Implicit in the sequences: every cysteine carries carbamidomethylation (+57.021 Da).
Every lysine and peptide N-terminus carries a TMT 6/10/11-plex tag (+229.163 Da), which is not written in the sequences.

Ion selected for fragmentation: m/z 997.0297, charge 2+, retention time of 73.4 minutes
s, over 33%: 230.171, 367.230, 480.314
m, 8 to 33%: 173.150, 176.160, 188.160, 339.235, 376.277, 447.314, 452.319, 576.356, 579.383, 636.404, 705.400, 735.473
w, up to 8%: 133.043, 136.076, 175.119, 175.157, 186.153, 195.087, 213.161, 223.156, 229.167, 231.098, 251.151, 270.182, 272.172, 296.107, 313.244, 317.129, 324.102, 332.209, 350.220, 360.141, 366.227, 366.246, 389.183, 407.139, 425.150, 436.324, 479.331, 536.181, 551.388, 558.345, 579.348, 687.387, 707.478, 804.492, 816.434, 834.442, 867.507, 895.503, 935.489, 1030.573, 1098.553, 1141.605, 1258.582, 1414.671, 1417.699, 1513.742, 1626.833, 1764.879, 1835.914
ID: HLVGVCYTEEEAK
How sure: 0.99
Alternative assignments: none found
Mods: only the fixed ones
Molecular formula: C82[13C]8H143N19[15N]2O27S
Matched intensity: 85%
Backbone bonds with an ion: 12 of 12
Protein match: Cytochrome c1, heme protein, mitochondrial (Cyc1, Q9D0M3)
Organism: Mus musculus
Stretches of unproven order: none
Matched peaks:
y1 376.277
y2 447.314
y3 576.356
y4 705.400
y5 834.442
y6 935.489
y7 1098.553
y8 1258.582
y10 1414.671
y11 1513.742
y12 1626.833
b1 367.230
b2 480.314
b3 579.383
b4 636.404
b5 735.473
b6 895.503
b10 1417.699
y3-18 558.345
y4-18 687.387
y5-18 816.434
b8-18 1141.605
a1 339.235
a2 452.319
a3 551.388
a5 707.478
a6 867.507
LV internal 213.161
TE internal 231.098
LVG internal 270.182
CY-28 internal 296.107
GVC internal 317.129
CY internal 324.102
TEE internal 360.141
CYT-18 internal 407.139
CYT internal 425.150
Imm-C(cam) 133.043
Imm-Y 136.076
intact tag 230.171

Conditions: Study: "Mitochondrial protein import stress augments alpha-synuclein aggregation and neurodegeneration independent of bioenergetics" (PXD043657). Species sampled: Mus musculus. Sample conditions: material: spinal cord, Triton X-100 insoluble fraction; extract: 0.5% Triton X-100 insoluble fraction. Proteins were subjected to digestion with trypsin. MS/MS acquired on Orbitrap Fusion Lumos.